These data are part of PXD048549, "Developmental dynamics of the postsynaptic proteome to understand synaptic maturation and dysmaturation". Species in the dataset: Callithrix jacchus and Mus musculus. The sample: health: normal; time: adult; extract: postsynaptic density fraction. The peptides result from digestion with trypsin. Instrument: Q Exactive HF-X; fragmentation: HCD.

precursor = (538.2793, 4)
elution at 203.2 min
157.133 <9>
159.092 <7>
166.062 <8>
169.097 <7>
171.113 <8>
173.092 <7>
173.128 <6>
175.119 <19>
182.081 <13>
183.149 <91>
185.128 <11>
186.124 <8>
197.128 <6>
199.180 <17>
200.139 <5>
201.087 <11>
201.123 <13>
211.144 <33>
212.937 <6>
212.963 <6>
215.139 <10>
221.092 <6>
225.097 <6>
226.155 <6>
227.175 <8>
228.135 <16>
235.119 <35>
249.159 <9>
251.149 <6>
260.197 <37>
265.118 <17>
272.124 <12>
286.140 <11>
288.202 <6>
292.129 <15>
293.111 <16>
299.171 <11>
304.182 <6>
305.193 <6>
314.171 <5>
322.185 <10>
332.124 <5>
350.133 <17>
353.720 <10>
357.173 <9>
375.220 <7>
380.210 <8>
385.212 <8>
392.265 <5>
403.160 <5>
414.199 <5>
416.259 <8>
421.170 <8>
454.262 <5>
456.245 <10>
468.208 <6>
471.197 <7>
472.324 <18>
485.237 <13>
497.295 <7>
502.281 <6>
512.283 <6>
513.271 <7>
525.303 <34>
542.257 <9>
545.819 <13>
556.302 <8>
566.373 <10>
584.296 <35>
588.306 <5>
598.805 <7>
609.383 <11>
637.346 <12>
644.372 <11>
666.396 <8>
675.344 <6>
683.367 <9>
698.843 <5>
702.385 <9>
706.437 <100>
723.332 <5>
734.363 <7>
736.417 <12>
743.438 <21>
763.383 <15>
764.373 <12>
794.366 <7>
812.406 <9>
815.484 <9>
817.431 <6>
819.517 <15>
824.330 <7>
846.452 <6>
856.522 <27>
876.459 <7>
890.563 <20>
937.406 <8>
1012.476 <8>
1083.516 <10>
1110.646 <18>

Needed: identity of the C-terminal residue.
K, that is, lysine.

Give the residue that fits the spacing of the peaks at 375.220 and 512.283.
For a gap of 137.063, the match is histidine (H), with residue mass 137.059.

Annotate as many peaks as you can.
{"260.197": "y2+ +IK", "375.220": "y3+ +D", "512.283": "y4+ +H", "675.344": "y5+ +Y", "812.406": "y6+ +H", "1012.476": "y8+ +AE", "1083.516": "y9+ +A", "542.257": "y9++", "598.805": "y10++ +L", "698.843": "y12++ +AE", "734.363": "y13++ +A", "228.135": "b2+ +VQ", "299.171": "b3+ +A", "513.271": "b5+ +VD", "584.296": "b6+ +A", "683.367": "b7+ +V", "200.139": "a2+"}

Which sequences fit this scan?
VQAVDAVAAELAAEHYHDIK [99%]

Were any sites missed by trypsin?
No site was missed.

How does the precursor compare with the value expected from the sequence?
The expected m/z is 538.2774, making the error +3.6 ppm.

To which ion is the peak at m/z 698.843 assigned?
m/z 698.843 represents y12++, namely the last 12 residues (AELAAEHYHDIK), charge 2+.

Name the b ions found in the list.
b2, b3, b5, b6 and b7.